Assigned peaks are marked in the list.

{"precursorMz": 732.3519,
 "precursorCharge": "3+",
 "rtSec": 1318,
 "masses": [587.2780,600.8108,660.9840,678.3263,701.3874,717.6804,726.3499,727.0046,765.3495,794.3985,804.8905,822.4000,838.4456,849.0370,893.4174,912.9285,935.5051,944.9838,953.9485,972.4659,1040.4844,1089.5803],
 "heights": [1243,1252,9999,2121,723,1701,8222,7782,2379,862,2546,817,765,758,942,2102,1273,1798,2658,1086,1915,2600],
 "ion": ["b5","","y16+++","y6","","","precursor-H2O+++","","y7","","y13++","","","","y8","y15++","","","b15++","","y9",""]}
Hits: {"VDRTDRHFQFQSPYEGGR": 0.90}
Formula: C95H139N31O30
Calculated mass: 2194.0304 Da
Backbone bonds with an ion: 8 of 17
Protein: Oleosin 21.2 kDa (At5g40420, Q39165)
Position in protein: 7-24
Observed mass: 2194.034 Da

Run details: The biological material was derived from Arabidopsis thaliana. Recorded for this sample: material: rosette leaf, StrepTactin affinity eluate. The proteins had been digested by trypsin. Acquired on Q Exactive.